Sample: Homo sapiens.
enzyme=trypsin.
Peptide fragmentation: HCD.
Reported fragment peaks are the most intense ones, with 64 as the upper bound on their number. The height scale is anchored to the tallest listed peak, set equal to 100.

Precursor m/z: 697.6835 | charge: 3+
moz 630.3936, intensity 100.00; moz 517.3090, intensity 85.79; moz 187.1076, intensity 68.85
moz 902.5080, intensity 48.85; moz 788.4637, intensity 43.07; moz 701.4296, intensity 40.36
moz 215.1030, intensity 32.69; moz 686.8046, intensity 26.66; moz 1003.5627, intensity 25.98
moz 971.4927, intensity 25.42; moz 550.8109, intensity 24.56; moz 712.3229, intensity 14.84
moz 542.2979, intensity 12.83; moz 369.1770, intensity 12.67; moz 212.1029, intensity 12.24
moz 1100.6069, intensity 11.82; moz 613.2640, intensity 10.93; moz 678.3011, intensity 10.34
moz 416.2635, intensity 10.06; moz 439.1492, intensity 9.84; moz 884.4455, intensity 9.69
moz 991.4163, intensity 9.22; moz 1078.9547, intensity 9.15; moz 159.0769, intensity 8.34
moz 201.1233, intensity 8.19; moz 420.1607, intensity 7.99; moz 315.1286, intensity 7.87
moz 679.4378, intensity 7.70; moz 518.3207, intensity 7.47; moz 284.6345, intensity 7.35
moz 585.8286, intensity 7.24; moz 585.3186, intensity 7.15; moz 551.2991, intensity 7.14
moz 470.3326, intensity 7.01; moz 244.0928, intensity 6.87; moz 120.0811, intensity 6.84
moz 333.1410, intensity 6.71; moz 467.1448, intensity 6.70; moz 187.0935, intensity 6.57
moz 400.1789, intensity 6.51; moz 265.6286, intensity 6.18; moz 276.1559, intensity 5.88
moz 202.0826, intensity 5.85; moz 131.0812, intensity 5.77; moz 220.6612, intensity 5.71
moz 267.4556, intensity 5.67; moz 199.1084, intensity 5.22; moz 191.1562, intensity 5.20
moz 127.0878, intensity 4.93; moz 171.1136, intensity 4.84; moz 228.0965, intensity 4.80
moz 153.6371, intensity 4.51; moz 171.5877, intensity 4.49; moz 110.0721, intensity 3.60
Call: TGSSPNSVSSSPTNSAITQLR
ID confidence: 0.99
PTMs: none; Calculated monoisotopic mass: 2090.0240 Da; Precursor mass error: +2.2 ppm; Intensity explained: 67%; Bond coverage: 10 of 20; Protein: Zinc finger E-box-binding homeobox 2 (ZEB2, O60315); Position in protein: 350-370; Measured neutral mass: 2090.029 Da; Residues the ladder does not order: T1-G2, P5-S11, Q19-R21
Fragment annotation:
  416.2635 y(3)
  517.3090 y(4)
  630.3936 y(5)
  701.4296 y(6)
  788.4637 y(7)
  902.5080 y(8)
  1003.5627 y(9)
  1100.6069 y(10)
  550.8109 y(10) 2+
  159.0769 b(2)
  333.1410 b(4)
  542.2979 y(10)-NH3 2+
  585.3186 y(11)-H2O 2+
  228.0965 b(3)-H2O
  315.1286 b(4)-H2O
  613.2640 b(7)-H2O
  712.3229 b(8)-H2O
  131.0812 a(2)
  171.1136 internal PT-CO
  187.1076 internal SV
  199.1084 internal PT
  202.0826 internal NS
  212.1029 internal PN